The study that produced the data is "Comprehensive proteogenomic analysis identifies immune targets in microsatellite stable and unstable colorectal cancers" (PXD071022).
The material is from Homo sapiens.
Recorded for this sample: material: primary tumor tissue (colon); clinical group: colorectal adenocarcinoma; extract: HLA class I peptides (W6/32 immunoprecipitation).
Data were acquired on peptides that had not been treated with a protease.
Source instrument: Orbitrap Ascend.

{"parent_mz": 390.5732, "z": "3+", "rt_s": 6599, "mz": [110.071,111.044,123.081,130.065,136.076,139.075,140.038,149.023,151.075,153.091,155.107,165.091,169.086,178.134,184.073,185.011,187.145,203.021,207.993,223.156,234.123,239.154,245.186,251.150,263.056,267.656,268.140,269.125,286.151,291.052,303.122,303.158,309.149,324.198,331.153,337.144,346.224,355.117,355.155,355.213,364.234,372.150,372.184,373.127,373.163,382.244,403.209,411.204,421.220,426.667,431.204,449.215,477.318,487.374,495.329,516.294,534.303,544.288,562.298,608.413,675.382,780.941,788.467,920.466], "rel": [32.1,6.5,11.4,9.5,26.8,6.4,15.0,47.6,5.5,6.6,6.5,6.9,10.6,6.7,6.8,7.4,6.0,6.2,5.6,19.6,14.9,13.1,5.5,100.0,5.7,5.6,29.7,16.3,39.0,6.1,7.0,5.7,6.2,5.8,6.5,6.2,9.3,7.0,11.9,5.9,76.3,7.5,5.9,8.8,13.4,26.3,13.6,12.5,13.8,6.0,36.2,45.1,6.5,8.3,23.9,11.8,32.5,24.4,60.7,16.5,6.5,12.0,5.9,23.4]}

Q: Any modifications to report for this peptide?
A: Nope.

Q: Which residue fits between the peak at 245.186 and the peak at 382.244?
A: A residue mass of 137.059, that of histidine (H), matches the observed gap of 137.058.

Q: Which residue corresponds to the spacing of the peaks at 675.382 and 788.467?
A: Gap 113.085: leucine or isoleucine (L/I), residue mass 113.084.

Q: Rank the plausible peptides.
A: ERYLLLHLL
Reliability: firm

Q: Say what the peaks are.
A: 110.071 H immonium, 136.076 Y immonium, 245.186 y(2), 268.140 b(2)-H2O, 269.125 b(2)-NH3, 286.151 b(2), 364.234 y(3)-H2O, 382.244 y(3), 421.220 a(3), 431.204 b(3)-H2O, 449.215 b(3), 477.318 y(4)-H2O, 495.329 y(4), 534.303 a(4), 544.288 b(4)-H2O, 562.298 b(4), 608.413 y(5), 675.382 b(5), 788.467 b(6)